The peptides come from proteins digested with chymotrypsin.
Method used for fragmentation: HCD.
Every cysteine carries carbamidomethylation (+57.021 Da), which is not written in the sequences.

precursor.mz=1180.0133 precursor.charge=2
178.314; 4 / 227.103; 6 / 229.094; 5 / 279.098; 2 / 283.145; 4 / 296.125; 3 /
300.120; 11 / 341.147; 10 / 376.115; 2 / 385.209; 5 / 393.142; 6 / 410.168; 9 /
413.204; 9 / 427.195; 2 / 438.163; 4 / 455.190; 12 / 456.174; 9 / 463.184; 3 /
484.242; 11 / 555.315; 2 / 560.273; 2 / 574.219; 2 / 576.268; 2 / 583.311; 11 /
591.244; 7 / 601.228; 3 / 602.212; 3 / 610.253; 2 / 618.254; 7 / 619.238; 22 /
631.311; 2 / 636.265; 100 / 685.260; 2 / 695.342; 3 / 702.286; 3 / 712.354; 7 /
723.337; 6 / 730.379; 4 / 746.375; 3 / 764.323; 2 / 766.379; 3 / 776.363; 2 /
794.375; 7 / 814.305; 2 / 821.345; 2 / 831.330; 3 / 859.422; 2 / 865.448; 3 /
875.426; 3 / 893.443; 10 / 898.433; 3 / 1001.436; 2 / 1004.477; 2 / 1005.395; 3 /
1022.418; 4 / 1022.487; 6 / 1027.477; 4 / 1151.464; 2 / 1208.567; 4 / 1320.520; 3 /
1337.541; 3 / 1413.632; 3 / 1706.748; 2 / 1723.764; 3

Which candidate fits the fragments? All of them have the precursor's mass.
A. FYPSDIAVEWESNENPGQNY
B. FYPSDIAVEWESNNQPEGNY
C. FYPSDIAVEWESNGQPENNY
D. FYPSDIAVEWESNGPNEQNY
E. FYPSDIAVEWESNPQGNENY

Choose C, FYPSDIAVEWESNGQPENNY. Series b and y, matched ions: 11 for A, 11 for B, 15 for C, 12 for D and 11 for E.

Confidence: near certain
Assignments:
- y5, 636.265
- y5-NH3, 619.238
- int(PENN), 455.190
- int(PSD), 300.120
- int(PSDIAV), 583.311
- int(PSDIA), 484.242
- int(PEN), 341.147
- b8, 893.443
- y3, 410.168
- int(PSDI), 413.204
- b7, 794.375
- y5-H2O, 618.254
- y3-NH3, 393.142
- b9, 1022.487
- int(PE), 227.103
- b6, 723.337
- int(NN), 229.094
- y9, 1022.418
- a2, 283.145
- b10, 1208.567
- y2, 296.125
- a8, 865.448
- b8-H2O, 875.426
- a6, 695.342
- y11, 1337.541
- b15, 1723.764
- a7, 766.379
- int(YPSD), 463.184
- y11-NH3, 1320.520
- y9-NH3, 1005.395
- b5, 610.253
- y2-NH3, 279.098
- b15-NH3, 1706.748
- y10, 1151.464
- y6, 764.323
- b7-H2O, 776.363
- b9-H2O, 1004.477
- y7, 821.345